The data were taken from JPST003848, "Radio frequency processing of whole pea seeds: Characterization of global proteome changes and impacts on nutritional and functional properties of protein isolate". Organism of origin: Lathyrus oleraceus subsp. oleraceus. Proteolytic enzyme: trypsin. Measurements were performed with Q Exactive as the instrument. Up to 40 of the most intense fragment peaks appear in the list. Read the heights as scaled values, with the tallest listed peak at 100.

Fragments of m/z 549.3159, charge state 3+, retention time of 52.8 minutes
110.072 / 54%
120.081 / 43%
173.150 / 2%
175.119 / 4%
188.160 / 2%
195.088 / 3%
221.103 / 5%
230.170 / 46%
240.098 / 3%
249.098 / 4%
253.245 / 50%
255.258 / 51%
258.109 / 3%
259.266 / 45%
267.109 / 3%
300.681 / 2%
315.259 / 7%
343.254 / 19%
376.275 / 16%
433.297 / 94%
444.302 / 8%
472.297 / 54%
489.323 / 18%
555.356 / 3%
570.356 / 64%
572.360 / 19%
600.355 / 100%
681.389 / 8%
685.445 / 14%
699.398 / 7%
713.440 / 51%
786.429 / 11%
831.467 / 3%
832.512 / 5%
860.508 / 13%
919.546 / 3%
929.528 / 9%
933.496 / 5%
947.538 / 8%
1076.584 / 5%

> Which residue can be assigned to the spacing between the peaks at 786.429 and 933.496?
The spacing of 147.067 matches phenylalanine (F), whose residue mass is 147.068.

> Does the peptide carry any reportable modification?
Yes, the peptide carries a TMT 6/10/11-plex tag on the N-terminus and a TMT 6/10/11-plex tag on K10.

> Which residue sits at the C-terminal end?
K, lysine.

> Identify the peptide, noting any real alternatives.
(tmt)-LEQLFSEHGK(tmt) (high, 99%)

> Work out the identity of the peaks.
376.275 is y1 +K(tmt), 433.297 is y2 +G, 570.356 is y3 +H, 699.398 is y4 +E, 786.429 is y5 +S, 933.496 is y6 +F, 343.254 is b1 +(tmt)-L, 472.297 is b2 +E, 600.355 is b3 +Q, 713.440 is b4 +L, 860.508 is b5 +F, 947.538 is b6 +S, 1076.584 is b7 +E, 681.389 is y4-H2O, 929.528 is b6-H2O, 315.259 is a1, 444.302 is a2, 572.360 is a3, 685.445 is a4, 832.512 is a5, 919.546 is a6, 195.088 is int(HG), 240.098 is int(EQ-H2O), 249.098 is int(EH-H2O), 258.109 is int(EQ), 267.109 is int(EH), 110.072 is imm(H), 120.081 is imm(F), 230.170 is tag ion

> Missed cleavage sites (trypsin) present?
No site was missed.

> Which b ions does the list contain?
b1, b2, b3, b4, b5, b6 and b7.